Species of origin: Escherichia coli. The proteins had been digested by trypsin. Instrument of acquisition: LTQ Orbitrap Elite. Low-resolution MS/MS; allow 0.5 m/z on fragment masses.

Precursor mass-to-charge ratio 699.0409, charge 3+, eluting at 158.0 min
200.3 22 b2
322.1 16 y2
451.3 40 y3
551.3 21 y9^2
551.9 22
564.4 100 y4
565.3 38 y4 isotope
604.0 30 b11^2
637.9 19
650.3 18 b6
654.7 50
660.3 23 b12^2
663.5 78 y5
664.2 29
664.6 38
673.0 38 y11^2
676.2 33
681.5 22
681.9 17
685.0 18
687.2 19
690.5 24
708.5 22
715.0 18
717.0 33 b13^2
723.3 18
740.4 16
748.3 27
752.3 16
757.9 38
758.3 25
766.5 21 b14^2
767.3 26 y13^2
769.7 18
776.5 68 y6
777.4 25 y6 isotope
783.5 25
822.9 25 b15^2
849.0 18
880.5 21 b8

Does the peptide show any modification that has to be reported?
No modifications to list.

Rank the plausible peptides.
AKTVYSTENPDLLVLEFR (prob. 0.99)

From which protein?
Phosphoribosylaminoimidazole-succinocarboxamide synthase (purC, P0A7D9), residues 12 to 29.

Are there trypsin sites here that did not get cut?
1 missed, following K2.

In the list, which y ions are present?
y2, y3, y4, y5, y6, y9, y11 and y13.

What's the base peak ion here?
Ion y4 is the peak at m/z 564.4: the last 4 residues (LEFR), charge 1+.